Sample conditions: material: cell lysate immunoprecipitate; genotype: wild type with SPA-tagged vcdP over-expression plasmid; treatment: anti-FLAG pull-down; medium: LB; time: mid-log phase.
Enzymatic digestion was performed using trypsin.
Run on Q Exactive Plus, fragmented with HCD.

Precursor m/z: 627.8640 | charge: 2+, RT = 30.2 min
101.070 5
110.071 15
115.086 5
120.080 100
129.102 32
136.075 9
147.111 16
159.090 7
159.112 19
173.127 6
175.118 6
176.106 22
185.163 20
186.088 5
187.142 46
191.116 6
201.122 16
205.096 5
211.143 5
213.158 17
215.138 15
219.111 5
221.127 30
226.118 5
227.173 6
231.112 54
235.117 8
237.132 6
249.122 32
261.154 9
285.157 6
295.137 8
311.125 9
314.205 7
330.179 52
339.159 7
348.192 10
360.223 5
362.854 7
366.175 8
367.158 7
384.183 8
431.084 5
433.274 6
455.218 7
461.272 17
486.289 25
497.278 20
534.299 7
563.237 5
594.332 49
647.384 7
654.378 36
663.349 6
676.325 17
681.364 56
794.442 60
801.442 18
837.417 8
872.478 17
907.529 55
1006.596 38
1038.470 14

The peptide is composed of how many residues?
The peptide is 11 residues long.

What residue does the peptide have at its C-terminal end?
K = lysine.

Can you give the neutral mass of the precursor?
1253.713 Da, where the mass equals 2 times (m/z − 1.00728).

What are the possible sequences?
FTVLISPHVNK
Certainty: confident

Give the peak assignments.
147.11: y1
261.15: y2
360.22: y3
497.28: y4
594.33: y5
681.36: y6
794.44: y7
907.53: y8
1006.60: y9
249.12: b2
348.19: b3
461.27: b4
129.10: y1-H2O
663.35: y6-H2O
231.11: b2-H2O
330.18: b3-H2O
221.13: a2
173.13: internal TV-CO
185.16: internal VL-CO
201.12: internal TV
213.16: internal VL
227.17: internal LI
235.12: internal PH
237.13: internal HV
314.21: internal TVL
110.07: immonium H
120.08: immonium F

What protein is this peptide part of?
Small ribosomal subunit protein uS10 (rpsJ, Q9KNY3), residues 49 to 59.

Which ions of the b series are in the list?
b2, b3 and b4.

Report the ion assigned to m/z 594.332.
At m/z 594.332: y5, corresponding to the last 5 residues (PHVNK), charge 1+.